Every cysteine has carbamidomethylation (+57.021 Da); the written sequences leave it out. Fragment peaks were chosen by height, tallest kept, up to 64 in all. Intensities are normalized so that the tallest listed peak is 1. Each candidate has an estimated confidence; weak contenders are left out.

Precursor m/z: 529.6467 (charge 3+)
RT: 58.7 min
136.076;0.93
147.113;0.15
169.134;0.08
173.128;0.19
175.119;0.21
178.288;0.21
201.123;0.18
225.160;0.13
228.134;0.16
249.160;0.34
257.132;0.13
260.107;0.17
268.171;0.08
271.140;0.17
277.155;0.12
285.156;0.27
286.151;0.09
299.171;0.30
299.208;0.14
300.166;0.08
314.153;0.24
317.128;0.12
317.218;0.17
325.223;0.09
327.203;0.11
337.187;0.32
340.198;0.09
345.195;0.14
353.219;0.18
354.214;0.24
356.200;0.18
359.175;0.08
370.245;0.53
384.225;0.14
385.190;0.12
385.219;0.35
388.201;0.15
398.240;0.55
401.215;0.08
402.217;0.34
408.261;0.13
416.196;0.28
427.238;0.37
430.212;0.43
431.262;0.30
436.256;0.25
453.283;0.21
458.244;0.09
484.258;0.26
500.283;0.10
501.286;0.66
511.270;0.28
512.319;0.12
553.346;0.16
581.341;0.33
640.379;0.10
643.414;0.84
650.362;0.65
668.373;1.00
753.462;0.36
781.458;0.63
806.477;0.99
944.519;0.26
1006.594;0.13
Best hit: ERVPVSIYLVNGIK (confidence 98%)
Mods: none | Elemental formula: C73H123N19O20 | Theoretical neutral mass: 1585.9192 Da | Share of listed intensity explained: 48% | Protein match: RNA-binding protein Hfq (hfq, P0A6X5) | Taxon: Escherichia coli | Order taken from the database: E1-R2, P4-V5, L9-V10, G12-I13
Identified fragments: 147.11 = y1 +K; 317.22 = y3 +GI; 431.26 = y4 +N; 643.41 = y6 +LV; 806.48 = y7 +Y; 1006.59 = y9 +SI; 286.15 = b2 +ER; 385.22 = b3 +V; 581.34 = b5 +PV; 668.37 = b6 +S; 781.46 = b7 +I; 944.52 = b8 +Y; 299.21 = y3-18; 650.36 = b6-18; 553.35 = a5; 640.38 = a6; 753.46 = a7; 271.14 = internal VNG; 285.16 = internal NGI; 327.20 = internal LVN; 384.23 = internal LVNG; 136.08 = immonium Y

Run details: Organism of origin: Escherichia coli. Recorded for this sample: run type: fraction series; strain: K12; material: affinity pull-down eluate from cell lysate; genotype: SPA-tagged nusG; treatment: anti-FLAG pull-down, bait NusG; extract: sulfo-SDA crosslinked tryptic peptides, peptide size exclusion fraction; fraction: SEC fraction 10. Digestion was done with trypsin. Spectra were acquired on Orbitrap Fusion Lumos.